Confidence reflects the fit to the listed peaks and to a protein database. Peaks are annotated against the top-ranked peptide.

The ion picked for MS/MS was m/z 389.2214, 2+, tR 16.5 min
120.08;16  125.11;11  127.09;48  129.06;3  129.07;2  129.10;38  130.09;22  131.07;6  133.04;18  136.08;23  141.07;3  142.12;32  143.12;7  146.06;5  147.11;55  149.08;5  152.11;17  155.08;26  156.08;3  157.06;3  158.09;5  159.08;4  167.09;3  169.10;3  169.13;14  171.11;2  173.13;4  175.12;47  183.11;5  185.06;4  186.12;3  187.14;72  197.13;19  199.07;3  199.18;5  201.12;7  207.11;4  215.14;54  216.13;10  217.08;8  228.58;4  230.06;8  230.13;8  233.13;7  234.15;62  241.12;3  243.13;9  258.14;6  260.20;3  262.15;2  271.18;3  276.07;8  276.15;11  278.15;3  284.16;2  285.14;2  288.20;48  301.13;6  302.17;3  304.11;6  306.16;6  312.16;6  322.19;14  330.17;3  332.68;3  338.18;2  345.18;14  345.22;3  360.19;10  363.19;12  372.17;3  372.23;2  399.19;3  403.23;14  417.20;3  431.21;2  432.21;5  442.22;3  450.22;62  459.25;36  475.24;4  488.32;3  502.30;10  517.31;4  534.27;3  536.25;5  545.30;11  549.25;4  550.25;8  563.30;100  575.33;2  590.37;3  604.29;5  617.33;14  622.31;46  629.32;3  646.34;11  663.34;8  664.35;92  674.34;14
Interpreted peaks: 147.11 y1 +K | 234.15 y2 +S | 363.19 y3 +E | 450.22 y4 +S | 563.30 y5 +L | 664.35 y6 +T | 332.68 y6²⁺ | 215.14 b2 +LT | 129.10 y1-H2O | 130.09 y1-NH3 | 216.13 y2-H2O | 345.18 y3-H2O | 432.21 y4-H2O | 545.30 y5-H2O | 646.34 y6-H2O | 197.13 b2-H2O | 187.14 a2 | 173.13 internal-LS-CO | 183.11 internal-LS-H2O | 199.07 internal-SE-H2O | 201.12 internal-LS | 217.08 internal-SE | 284.16 internal-TLS-H2O | 302.17 internal-TLS | 304.11 internal-SES | 312.16 internal-LSE-H2O | 330.17 internal-LSE | 417.20 internal-LSES | 431.21 internal-TLSE
Match: LTLSESK - 0.99
Mods: none
Precursor error: +0.3 ppm
Bond coverage: 6 of 6
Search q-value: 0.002
From protein: Centrosomal protein of 135 kDa (CEP135, Q66GS9)
Species: Homo sapiens
Precursor neutral mass: 776.428 Da
Residues whose order the peaks leave open: none

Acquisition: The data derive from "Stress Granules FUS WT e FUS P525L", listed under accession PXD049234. The analysed material came from Homo sapiens. Conditions of this sample: material: stress granule immunoprecipitate; genotype: FUS wild type; treatment: anti-GFP pull-down (GFP-G3BP1); stress: sodium arsenite 0.5 mM. Digestion: trypsin. Setup: Orbitrap Exploris 480, HCD.